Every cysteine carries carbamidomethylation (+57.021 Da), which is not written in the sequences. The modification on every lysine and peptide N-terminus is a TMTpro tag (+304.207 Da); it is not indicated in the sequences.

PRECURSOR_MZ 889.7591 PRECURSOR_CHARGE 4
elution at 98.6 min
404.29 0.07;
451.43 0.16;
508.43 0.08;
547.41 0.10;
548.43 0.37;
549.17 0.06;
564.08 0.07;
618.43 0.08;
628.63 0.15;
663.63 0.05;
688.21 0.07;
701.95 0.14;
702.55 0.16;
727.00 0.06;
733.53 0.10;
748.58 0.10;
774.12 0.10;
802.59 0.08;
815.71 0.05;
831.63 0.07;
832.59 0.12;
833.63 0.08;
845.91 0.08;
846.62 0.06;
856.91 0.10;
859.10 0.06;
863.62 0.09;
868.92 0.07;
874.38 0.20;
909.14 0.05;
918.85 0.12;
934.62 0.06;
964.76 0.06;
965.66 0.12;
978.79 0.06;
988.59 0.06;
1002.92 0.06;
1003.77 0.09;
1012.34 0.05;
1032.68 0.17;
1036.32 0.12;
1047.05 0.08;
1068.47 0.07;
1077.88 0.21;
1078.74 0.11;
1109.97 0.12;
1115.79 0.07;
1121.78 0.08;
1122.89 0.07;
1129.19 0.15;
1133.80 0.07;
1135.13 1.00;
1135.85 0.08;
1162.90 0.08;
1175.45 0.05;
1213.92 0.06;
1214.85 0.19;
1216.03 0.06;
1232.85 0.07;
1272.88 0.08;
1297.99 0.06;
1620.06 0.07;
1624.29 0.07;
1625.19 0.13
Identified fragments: y1 at 451.43, y4^2 at 548.43, b4^2 at 564.08, b5^2 at 628.63, y3 at 663.63, b6^2 at 701.95, b2-H2O at 832.59, b2-H2O isotope at 833.63, y11^2 at 964.76, b12-H2O^2 or b18^3 at 1036.32, y18^3 at 1047.05, y13^2 or y4-H2O at 1077.88, b13^2 at 1109.97
Possible identities: {"IKIYEFPETDDEEENKLVK": "almost certain"}
Mods: only the fixed ones; Chemical formula: C137[13C]28H263N27[15N]8O49; Calculated mass: 3554.9866 Da; Error: +5.8 ppm; Bonds covered: 9 of 18; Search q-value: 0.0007; Species: Homo sapiens; Order not shown by the fragments: K2-Y4, P7-E8, T9-E13, E14-N15, L17-V18

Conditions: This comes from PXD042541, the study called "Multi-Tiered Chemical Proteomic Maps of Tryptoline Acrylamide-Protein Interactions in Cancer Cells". Sample from Homo sapiens. Sample conditions: strain: Ramos; material: cells. Digestion of the proteins employed trypsin. Fragmentation by CID. Fragment tolerance: 0.5 m/z.